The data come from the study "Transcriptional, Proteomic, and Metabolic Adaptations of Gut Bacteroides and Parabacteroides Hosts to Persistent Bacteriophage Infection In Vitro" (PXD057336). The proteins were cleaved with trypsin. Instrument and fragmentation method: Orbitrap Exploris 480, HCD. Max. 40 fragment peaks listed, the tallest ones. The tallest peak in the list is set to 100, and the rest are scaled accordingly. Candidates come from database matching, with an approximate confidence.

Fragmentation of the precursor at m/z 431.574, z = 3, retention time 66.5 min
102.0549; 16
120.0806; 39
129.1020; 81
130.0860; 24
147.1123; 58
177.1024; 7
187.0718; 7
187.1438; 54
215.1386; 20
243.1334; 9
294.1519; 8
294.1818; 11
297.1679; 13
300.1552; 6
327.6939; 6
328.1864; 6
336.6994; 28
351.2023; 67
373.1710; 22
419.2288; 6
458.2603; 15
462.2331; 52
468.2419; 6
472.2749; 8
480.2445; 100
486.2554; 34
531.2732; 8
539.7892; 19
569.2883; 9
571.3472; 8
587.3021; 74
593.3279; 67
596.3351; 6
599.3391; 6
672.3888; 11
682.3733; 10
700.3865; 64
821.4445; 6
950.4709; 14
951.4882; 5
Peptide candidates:
* TLKEDILEGFK (almost certain, 99%)
Intensity explained: 89%
Measured neutral mass: 1291.700 Da
Fragment assignments: 102.0549 (imm E), 120.0806 (imm F), 129.1020 (y1-H2O), 130.0860 (y1-NH3), 147.1123 (y1), 187.0718 (internal-EG), 187.1438 (a2), 215.1386 (b2), 243.1334 (internal-LE), 294.1519 (b5(2+)), 294.1818 (y2), 297.1679 (y5(2+)), 300.1552 (internal-LEG), 351.2023 (y3), 373.1710 (internal-KED), 462.2331 (y4-H2O), 472.2749 (b4), 480.2445 (y4), 486.2554 (internal-LKED), 531.2732 (y9-NH3(2+)), 539.7892 (y9(2+)), 569.2883 (b5-H2O), 587.3021 (b5), 593.3279 (y5), 596.3351 (y10(2+)), 672.3888 (a6), 682.3733 (b6-H2O), 700.3865 (b6), 821.4445 (y7)